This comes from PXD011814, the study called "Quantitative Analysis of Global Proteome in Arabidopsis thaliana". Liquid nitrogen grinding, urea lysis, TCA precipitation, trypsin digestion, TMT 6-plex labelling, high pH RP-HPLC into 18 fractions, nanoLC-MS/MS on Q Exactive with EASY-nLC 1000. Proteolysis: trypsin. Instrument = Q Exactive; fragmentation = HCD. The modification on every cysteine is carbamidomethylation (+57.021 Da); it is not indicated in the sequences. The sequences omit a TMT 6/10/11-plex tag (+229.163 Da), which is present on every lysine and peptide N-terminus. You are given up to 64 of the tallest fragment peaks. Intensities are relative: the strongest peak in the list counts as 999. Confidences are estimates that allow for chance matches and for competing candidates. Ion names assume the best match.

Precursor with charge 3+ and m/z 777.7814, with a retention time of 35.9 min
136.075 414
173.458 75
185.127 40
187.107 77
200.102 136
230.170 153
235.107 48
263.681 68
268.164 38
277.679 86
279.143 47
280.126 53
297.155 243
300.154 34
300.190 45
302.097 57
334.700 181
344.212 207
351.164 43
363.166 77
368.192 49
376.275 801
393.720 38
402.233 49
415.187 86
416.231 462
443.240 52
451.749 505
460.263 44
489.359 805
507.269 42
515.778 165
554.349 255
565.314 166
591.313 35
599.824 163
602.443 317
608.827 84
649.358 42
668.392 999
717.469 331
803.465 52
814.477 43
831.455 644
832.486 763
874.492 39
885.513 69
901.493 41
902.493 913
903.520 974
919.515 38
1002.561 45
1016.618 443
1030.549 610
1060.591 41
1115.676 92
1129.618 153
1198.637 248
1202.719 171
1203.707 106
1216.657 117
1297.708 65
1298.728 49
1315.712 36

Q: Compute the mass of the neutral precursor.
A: With 1.00728 as the proton mass, (m/z − 1.00728) × 3 = 2330.322 Da.

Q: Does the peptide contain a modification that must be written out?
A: No, none to report.

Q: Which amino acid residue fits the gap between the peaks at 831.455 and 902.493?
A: The gap comes to 71.038. The residue that fits is alanine (A), residue mass 71.037.

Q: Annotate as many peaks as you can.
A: Imm-Y at 136.075; internal LA at 185.127; internal VS at 187.107; internal AQ at 200.102; cleaved tag at 230.170; internal YA at 235.107; internal LAD at 300.154; internal SVL at 300.190; internal ADD at 302.097; b1 at 344.212; internal YAQ at 363.166; y1 at 376.275; y2 at 489.359; b3 at 554.349; y3 at 602.443; b4 at 668.392; y4 at 717.469; a5 at 803.465; b5 at 831.455; a6 at 874.492; b6 at 902.493; a7 at 1002.561; y7 at 1016.618; b7 at 1030.549; y8 at 1115.676; b8 at 1129.618; b9-H2O at 1198.637; y9 at 1202.719; b9 at 1216.657; b10-H2O at 1297.708; b10 at 1315.712

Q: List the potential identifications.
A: NPLNYAQVSVLADDILK - confident

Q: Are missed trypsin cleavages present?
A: None were missed.